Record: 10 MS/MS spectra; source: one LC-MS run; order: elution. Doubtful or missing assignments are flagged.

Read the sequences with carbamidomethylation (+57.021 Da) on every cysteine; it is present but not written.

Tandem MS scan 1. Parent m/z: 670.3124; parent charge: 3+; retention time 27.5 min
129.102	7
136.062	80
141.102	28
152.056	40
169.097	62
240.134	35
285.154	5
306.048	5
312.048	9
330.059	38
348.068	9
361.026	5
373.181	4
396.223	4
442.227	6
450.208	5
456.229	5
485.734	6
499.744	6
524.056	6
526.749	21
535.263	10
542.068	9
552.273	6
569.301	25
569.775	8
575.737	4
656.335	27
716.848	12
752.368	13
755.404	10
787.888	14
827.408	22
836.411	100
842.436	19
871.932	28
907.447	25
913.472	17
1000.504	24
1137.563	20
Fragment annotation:
- 169.097: b2
- 240.134: b3
- 456.229: b10++
- 499.744: b11++
- 535.263: b12++
- 373.181: y3-H3PO4
- 569.301: y5-H3PO4
- 285.154: y5-H3PO4++
- 656.335: y6-H3PO4
- 755.404: y7-H3PO4
- 842.436: y8-H3PO4
- 913.472: y9-H3PO4
- 1000.504: y10-H3PO4
- 1137.563: y11-H3PO4
- 716.848: y14-H3PO4++
- 752.368: y15-H3PO4++
- 787.888: y16-H3PO4++
- 836.411: y17-H3PO4++
- 871.932: y18-H3PO4++
- 907.447: y19-H3PO4++
- 569.775: b13-H2O++
- 141.102: a2
Plausible peptides:
1. PAAPAAHSAHSASVSPVES[+79.9663]R [95%]
Matched intensity: 64%; Precursor neutral mass: 2007.915 Da

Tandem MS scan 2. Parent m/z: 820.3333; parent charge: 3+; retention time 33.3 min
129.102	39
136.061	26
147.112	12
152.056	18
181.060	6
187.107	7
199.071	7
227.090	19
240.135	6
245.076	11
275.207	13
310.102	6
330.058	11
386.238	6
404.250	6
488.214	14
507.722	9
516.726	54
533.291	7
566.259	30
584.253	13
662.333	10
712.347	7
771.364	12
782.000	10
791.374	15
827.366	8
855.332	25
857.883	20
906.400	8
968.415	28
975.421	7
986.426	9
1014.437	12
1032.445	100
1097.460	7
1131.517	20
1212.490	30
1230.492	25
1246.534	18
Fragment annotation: nothing assigned
Plausible peptides: unassigned
Precursor neutral mass: 2457.978 Da

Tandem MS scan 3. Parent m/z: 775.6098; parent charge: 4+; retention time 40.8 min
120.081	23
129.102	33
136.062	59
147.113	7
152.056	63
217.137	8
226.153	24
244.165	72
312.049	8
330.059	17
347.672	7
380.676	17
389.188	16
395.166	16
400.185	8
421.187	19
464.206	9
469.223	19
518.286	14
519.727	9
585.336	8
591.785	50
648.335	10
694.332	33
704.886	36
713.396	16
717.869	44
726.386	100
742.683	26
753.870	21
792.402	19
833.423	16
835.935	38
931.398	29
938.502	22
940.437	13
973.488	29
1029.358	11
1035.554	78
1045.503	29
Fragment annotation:
- 147.113: y1
- 244.165: y2
- 585.336: y5
- 713.396: y6
- 938.502: y8
- 1035.554: y9
- 518.286: y9++
- 469.223: b4
- 694.332: b6
- 347.672: b6++
- 421.187: b7++
- 129.102: y1-H2O
- 226.153: y2-H2O
- 835.935: y15-H3PO4++
- 973.488: y17-H3PO4++
- 519.727: b9-H2O++
- 940.437: b16-H2O++
- 217.137: a2
- 120.081: Imm-F
Plausible peptides:
1. MIHSPQM[+15.9949]SQFQSLTHQS[+79.9663]PPQQNVQPK [45%]
2. MIHSPQM[+15.9949]SQFQS[+79.9663]LTHQSPPQQNVQPK [25%]
3. MIHSPQM[+15.9949]SQFQSLT[+79.9663]HQSPPQQNVQPK [15%]
The site of the modification is ambiguous.
Precursor neutral mass: 3098.410 Da

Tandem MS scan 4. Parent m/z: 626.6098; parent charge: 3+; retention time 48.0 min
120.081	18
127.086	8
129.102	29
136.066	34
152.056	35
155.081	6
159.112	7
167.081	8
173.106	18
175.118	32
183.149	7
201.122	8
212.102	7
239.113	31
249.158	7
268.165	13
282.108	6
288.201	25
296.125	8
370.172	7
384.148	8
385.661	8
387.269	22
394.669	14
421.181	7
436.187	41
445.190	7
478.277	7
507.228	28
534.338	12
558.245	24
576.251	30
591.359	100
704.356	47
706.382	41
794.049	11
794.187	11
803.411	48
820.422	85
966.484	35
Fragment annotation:
- 288.201: y2
- 387.269: y3
- 534.338: y4
- 591.359: y5
- 706.382: y6
- 820.422: y7
- 239.113: b2
- 507.228: b5
- 576.251: b6-H3PO4
- 394.669: b8-H3PO4++
- 445.190: b9-H3PO4++
- 127.086: internal GP-CO
- 155.081: internal GP
- 212.102: internal PN
- 370.172: internal TGPN
- 120.081: Imm-F
Plausible peptides:
1. HTGPNS[+79.9663]PDTANDGFVRL [98%]
Matched intensity: 49%; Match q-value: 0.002; Precursor neutral mass: 1876.808 Da; Termini: one end was not made by the enzyme

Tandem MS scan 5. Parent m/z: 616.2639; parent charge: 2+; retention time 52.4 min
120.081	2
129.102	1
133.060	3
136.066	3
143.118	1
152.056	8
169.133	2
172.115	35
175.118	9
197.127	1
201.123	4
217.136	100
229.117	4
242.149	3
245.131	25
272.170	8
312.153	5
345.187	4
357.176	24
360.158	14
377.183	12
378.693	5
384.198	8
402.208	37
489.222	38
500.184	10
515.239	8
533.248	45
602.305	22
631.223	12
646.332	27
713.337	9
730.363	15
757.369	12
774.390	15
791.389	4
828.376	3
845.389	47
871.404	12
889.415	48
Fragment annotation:
- 175.118: y1
- 500.184: y4
- 631.223: y5
- 245.131: b2
- 360.158: b3
- 345.187: y3-H3PO4
- 402.208: y4-H3PO4
- 533.248: y5-H3PO4
- 646.332: y6-H3PO4
- 774.390: y7-H3PO4
- 889.415: y8-H3PO4
- 217.136: a2
- 201.123: internal LD-CO
- 229.117: internal LD
- 242.149: internal QL
- 357.176: internal LDQ
Plausible peptides:
1. MLDQLMGTS[+79.9663]R [70%]
2. MLDQLMGT[+79.9663]SR [30%]
The site of the modification is ambiguous.
Precursor neutral mass: 1230.513 Da

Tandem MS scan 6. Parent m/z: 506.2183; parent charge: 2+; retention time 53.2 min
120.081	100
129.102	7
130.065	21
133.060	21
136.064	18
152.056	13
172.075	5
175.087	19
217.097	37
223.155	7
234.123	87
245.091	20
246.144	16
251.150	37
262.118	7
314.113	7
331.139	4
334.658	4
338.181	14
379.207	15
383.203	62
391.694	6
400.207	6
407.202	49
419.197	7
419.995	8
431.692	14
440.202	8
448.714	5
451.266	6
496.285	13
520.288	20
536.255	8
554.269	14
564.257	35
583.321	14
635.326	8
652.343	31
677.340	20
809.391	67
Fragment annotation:
- 133.060: y1
- 246.144: y2
- 383.203: y3
- 496.285: y4
- 583.321: y5
- 262.118: b2
- 652.343: y6-H3PO4
- 400.207: y7-H3PO4++
- 245.091: b2-NH3
- 331.139: b3-H3PO4
- 334.658: b6-H3PO4++
- 234.123: a2
- 223.155: internal LH-CO
- 251.150: internal LH
- 338.181: internal SLH
- 451.266: internal SLHL
- 120.081: Imm-F
Plausible peptides:
1. NFS[+79.9663]SLHLN [98%]
Matched intensity: 52%; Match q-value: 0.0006; Precursor neutral mass: 1010.422 Da; Termini: one end was not made by the enzyme

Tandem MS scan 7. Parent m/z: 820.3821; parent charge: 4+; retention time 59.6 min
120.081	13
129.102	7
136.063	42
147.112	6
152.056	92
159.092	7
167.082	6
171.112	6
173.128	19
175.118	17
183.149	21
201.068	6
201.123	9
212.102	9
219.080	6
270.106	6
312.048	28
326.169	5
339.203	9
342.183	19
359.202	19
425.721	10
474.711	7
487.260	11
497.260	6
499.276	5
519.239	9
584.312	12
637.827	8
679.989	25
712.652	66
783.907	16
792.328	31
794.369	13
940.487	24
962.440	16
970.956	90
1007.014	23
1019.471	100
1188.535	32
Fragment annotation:
- 175.118: y1
- 359.202: y3
- 519.239: y4
- 792.328: y7
- 962.440: y9
- 1188.535: y11
- 712.652: y19+++
- 342.183: b3
- 584.312: b5
- 940.487: b9
- 970.956: y18-H3PO4++
- 1019.471: y19-H3PO4++
- 171.112: internal LG
- 173.128: internal LS-CO
- 201.123: internal LS
Plausible peptides:
1. MPLLELGGETTPPLSTERS[+79.9663]PEAVGSECPSR picked at isotope +1 [55%]
2. MPLLELGGETTPPLS[+79.9663]TERSPEAVGSECPSR picked at isotope +1 [25%]
3. MPLLELGGETTPPLST[+79.9663]ERSPEAVGSECPSR picked at isotope +1 [10%]
The site of the modification is ambiguous.
Precursor neutral mass: 3277.499 Da (M+1 peak)

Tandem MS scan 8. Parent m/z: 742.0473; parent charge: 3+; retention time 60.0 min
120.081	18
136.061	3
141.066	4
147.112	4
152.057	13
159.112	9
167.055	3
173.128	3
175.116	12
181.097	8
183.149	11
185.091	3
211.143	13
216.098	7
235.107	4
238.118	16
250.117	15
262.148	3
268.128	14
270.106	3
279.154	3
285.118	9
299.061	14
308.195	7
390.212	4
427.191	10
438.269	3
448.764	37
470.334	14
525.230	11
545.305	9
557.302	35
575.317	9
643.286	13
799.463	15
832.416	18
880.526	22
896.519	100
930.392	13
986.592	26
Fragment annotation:
- 147.112: y1
- 470.334: y4
- 799.463: y7
- 896.519: y8
- 448.764: y8++
- 930.392: b9
- 141.066: b2-H2O
- 270.106: b3-H2O
- 525.230: b6-H3PO4
- 832.416: b9-H3PO4
- 183.149: internal PL-CO
- 185.091: internal PS
- 211.143: internal PL
- 216.098: internal SQ
- 308.195: internal PPL
- 427.191: internal PSQN
- 438.269: internal NPIL
- 643.286: internal PGT[+79.9663]PPL
Plausible peptides:
1. ASEPGT[+79.9663]PPLPTSLPSQNPILK [60%]
2. AS[+79.9663]EPGTPPLPTSLPSQNPILK [25%]
The site of the modification is ambiguous.
Precursor neutral mass: 2223.120 Da

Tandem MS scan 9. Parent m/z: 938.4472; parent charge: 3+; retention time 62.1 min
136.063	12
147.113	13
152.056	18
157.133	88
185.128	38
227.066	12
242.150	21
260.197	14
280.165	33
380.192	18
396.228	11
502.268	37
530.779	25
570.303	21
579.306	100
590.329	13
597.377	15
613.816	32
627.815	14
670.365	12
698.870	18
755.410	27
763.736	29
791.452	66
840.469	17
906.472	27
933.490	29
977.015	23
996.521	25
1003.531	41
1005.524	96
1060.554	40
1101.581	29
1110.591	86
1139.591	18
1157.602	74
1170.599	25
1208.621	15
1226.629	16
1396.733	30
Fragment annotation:
- 147.113: y1
- 260.197: y2
- 597.377: y5
- 791.452: y7
- 396.228: y7++
- 906.472: y8
- 1003.531: y9
- 502.268: y9++
- 1060.554: y10
- 530.779: y10++
- 1157.602: y11
- 579.306: y11++
- 185.128: b2
- 242.150: b3
- 1139.591: y11-H2O
- 570.303: y11-H2O++
- 1226.629: y12-H2O
- 613.816: y12-H2O++
- 670.365: y13-H2O++
- 1396.733: y14-H2O
- 698.870: y14-H2O++
- 755.410: y15-H2O++
- 840.469: y17-H2O++
- 933.490: y19-H2O++
- 977.015: y20-H2O++
- 1005.524: y21-H2O++
- 1110.591: y23-H2O++
- 157.133: a2
Plausible peptides:
1. AIGS[+79.9663]S[+79.9663]PLGSGEGLLGLSPGPN[+0.9840]GHSHLLK [40%]
Precursor neutral mass: 2812.320 Da

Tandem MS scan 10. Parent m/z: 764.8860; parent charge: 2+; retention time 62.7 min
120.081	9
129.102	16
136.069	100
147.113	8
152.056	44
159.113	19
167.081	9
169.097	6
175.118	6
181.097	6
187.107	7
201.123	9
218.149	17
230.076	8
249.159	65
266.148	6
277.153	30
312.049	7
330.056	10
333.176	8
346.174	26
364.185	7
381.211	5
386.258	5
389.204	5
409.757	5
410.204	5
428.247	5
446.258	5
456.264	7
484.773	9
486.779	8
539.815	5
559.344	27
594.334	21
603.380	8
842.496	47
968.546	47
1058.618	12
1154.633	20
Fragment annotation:
- 147.113: y1
- 218.149: y2
- 333.176: y3
- 446.258: y4
- 559.344: y5
- 842.496: y8
- 277.153: b2
- 364.185: b3
- 129.102: y1-H2O
- 201.123: y2-NH3
- 428.247: y4-H2O
- 456.264: y9-H3PO4++
- 968.546: y10-H3PO4
- 484.773: y10-H3PO4++
- 1154.633: y12-H3PO4
- 346.174: b3-H2O
- 249.159: a2
- 159.113: internal SV-CO
- 169.097: internal SV-H2O
- 187.107: internal SV
Plausible peptides:
1. YLSVGS[+79.9663]PSVLLDAK [99%]
Matched intensity: 58%; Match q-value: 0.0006; Precursor neutral mass: 1527.757 Da; Termini: one end was not made by the enzyme

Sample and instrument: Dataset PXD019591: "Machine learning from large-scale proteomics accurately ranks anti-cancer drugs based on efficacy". Sample source (organism): Homo sapiens. Proteomic and phosphoproteomic profiling of a panel of AML, esophageal and hepatocellular carcinoma cell lines, each grown in three independent cultures, to train a machine learning model that ranks anti-cancer drugs by efficacy. Runs are basal profiles without drug treatment. Sample conditions: material: cancer cell line. Proteolysis: trypsin. Instrument | Q Exactive Plus.